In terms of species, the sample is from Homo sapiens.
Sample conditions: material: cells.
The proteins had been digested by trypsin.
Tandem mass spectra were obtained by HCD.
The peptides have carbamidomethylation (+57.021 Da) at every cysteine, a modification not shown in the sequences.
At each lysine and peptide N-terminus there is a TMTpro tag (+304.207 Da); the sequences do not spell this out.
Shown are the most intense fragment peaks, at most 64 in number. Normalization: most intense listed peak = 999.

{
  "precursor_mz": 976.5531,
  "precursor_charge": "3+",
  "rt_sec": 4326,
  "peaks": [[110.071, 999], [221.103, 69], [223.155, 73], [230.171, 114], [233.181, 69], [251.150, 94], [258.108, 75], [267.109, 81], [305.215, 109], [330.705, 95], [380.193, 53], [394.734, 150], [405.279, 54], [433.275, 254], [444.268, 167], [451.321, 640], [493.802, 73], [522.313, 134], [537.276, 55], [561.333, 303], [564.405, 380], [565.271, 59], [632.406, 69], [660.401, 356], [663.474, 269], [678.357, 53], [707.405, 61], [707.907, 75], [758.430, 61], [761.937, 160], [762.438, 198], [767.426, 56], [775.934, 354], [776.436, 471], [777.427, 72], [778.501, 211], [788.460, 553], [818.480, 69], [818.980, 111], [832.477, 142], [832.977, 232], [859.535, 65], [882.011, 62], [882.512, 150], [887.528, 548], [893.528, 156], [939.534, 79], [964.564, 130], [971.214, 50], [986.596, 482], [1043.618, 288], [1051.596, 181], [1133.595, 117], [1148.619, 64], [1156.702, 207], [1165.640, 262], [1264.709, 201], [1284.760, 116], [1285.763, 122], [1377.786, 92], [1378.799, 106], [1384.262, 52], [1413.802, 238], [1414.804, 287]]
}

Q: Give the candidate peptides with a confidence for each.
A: QQVQVVGLQEHLVNSADDVIK - 99%

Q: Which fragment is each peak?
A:
m/z 110.071: immonium H
m/z 451.321: y1
m/z 788.460: b4
m/z 887.528: b5
m/z 986.596: b6
m/z 776.436: b11(2+) 13C
m/z 564.405: y2
m/z 660.401: b3
m/z 775.934: b11(2+)
m/z 561.333: b2
m/z 1043.618: b7
m/z 1414.804: b10 13C
m/z 663.474: y3
m/z 1165.640: y8
m/z 433.275: b1
m/z 1413.802: b10
m/z 832.977: b12(2+) 13C
m/z 778.501: y4
m/z 1156.702: b8
m/z 1264.709: y9
m/z 1051.596: y7
m/z 893.528: y5
m/z 832.477: b12(2+)
m/z 964.564: y6
m/z 1285.763: b9 13C
m/z 1284.760: b9
m/z 305.215: tag ion
m/z 1378.799: y10 13C
m/z 251.150: int HL
m/z 1377.786: y10
m/z 267.109: int EH
m/z 258.108: int QE
m/z 223.155: int HL-28
m/z 632.406: a3
m/z 859.535: a5
m/z 1148.619: y8-17
m/z 882.011: b13(2+)
m/z 767.426: b11-17(2+)
m/z 405.279: a1
m/z 380.193: int EHL

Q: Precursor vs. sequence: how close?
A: Taking 976.5530 as the calculated m/z, the error equals +0.1 ppm.

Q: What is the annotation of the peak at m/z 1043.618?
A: The signal at m/z 1043.618 is annotated b7: the first 7 residues (QQVQVVG), charge 1+.

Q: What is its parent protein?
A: Kinesin-like protein KIF2C (KIF2C, Q99661), residues 427 to 447.